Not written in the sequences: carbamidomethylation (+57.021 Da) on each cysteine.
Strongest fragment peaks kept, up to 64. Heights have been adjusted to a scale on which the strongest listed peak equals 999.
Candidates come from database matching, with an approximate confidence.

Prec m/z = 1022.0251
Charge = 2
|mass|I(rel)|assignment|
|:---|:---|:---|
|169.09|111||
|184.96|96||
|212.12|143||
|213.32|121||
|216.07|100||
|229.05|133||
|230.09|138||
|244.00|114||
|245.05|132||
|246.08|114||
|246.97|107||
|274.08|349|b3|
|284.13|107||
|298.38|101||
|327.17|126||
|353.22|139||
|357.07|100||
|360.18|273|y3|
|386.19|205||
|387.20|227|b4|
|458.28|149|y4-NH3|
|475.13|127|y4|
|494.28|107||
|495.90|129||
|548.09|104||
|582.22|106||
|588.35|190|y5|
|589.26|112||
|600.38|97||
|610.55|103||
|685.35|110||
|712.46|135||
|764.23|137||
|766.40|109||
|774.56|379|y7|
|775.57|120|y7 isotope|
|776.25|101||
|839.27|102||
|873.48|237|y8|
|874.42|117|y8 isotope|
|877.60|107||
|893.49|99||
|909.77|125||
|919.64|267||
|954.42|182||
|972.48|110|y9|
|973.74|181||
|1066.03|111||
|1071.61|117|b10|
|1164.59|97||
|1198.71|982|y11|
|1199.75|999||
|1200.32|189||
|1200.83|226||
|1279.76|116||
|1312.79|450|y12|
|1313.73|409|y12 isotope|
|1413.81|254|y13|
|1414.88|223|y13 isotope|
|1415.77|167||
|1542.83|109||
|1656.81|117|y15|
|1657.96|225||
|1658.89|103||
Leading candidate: AAMLDQTNPEVVSVLN[Deamidated]NVK, 0.90; alternatively AAMLDQTNPEVVSVLNN[Deamidated]VK, 0.05
Localization is not certain.
Modified residues: deamidation on N16 | Elemental formula: C87H147N23O31S | Error: +0.1 ppm | Intensity explained: 41% | Backbone bonds with an ion: 11 of 18 | Order taken from the database: A1-M3, D5-Q6, P9-E10, S13-V14, N17-K19

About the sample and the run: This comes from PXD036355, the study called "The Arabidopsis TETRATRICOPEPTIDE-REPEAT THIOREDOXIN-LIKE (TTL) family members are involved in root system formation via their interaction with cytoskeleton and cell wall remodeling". Biological source: Arabidopsis thaliana. Recorded for this sample: material: seedlings (2-week-old); extract: anti-GFP immunoprecipitate. Protein digestion was performed with trypsin. Acquisition instrument: Orbitrap Fusion. MS2 resolution: low (0.5 m/z tolerance).